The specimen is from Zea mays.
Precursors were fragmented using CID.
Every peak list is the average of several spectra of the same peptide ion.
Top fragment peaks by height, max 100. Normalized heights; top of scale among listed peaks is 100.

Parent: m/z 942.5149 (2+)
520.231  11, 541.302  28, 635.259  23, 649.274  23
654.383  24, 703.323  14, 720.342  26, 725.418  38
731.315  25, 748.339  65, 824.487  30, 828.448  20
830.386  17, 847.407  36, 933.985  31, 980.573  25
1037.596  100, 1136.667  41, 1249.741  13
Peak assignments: 541.30 y5 | 654.38 y6 | 725.42 y7 | 824.49 y8 | 980.57 y10 | 1037.60 y11 | 1136.67 y12 | 1249.74 y13 | 828.45 y16²⁺ | 635.26 b5 | 748.34 b6 | 847.41 b7 | 731.32 b6-NH3 | 830.39 b7-NH3 | 720.34 a6 | 933.99 prec-NH3²⁺ | 520.23 int. YENL
Best match: VEYENLVGGVVAIHSGLK
Reliability: 0.99
Cleavages seen: 9 of 17
Stretches of unproven order: V1-E2, Y3-N5, G9-V10, H14-K18